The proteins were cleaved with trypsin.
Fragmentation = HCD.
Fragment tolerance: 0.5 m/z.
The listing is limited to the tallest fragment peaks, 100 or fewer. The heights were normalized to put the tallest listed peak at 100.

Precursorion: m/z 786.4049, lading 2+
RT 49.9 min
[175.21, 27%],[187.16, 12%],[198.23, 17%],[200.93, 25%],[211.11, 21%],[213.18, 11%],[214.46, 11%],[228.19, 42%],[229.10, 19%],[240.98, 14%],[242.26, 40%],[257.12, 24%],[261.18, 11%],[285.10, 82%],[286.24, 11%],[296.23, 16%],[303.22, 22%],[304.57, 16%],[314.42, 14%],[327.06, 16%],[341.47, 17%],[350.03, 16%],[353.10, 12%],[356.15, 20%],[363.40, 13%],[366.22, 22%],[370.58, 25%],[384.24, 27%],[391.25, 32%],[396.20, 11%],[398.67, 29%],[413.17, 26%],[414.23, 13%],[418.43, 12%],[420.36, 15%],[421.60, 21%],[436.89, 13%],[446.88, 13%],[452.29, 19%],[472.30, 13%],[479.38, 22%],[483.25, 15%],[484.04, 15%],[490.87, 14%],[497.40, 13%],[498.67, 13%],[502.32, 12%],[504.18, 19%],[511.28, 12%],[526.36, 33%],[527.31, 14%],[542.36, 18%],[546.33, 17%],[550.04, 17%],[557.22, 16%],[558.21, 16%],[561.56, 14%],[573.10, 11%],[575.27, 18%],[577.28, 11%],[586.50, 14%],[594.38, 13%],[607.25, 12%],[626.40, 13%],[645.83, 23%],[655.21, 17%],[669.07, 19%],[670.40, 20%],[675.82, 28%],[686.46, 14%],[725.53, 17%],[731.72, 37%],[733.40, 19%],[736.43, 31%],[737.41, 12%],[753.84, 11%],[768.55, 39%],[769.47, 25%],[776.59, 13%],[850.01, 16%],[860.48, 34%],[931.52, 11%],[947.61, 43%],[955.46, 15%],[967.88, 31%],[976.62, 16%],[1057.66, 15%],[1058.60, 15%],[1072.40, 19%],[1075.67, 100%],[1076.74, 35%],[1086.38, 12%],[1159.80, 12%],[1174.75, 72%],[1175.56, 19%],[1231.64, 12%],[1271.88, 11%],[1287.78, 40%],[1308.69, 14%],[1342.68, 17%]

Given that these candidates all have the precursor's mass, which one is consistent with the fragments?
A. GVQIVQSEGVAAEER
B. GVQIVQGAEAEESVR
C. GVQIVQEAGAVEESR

A
Tally of matched b and y ions: 14 for A, 9 for B and 9 for C.

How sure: 99%
Peak assignments:
y1: 175.21
b3: 285.10
b5-H2O: 479.38
b5: 497.40
y5: 575.27
y7: 731.72
y8: 860.48
y9: 947.61
y10: 1075.67
y10+i: 1076.74
y11: 1174.75
y11+i: 1175.56
y12: 1287.78